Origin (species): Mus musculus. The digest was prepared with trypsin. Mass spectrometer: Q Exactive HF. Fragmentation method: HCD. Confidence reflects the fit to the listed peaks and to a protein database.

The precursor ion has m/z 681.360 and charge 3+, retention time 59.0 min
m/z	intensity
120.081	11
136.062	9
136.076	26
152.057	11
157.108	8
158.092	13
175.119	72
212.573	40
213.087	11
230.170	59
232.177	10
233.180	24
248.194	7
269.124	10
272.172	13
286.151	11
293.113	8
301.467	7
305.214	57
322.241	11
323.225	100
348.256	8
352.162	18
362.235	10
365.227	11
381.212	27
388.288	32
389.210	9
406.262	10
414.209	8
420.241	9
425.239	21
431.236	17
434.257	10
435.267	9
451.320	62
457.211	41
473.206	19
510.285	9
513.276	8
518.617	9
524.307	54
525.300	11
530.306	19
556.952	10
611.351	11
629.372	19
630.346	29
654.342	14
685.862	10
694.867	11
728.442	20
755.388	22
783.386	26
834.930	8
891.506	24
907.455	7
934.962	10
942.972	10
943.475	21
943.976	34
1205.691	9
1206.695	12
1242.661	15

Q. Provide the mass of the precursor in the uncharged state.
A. It comes to 2041.058 Da, via (m/z − 1.00728) × 3.

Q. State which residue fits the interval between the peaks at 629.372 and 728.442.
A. The interval measures 99.070 and matches valine (V), residue mass 99.068.

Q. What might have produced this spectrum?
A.
1) [TMTpro]-GYEEPDRYVVVGAQR [firm, 99%]

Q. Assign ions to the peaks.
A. immonium Y (136.076), y1-H2O (157.108), y1-NH3 (158.092), y1 (175.119), y2-NH3 (286.151), intact tag (305.214), b1 (362.235), y4-NH3 (414.209), y4 (431.236), y5-NH3 (513.276), y9++ (524.307), b2 (525.300), y5 (530.306), y6 (629.372), y11++ (630.346), b3 (654.342), y12-H2O++ (685.862), y12++ (694.867), y7 (728.442), a4 (755.388), b4 (783.386), b12++ (834.930), y8 (891.506), y11-NH3 (1242.661)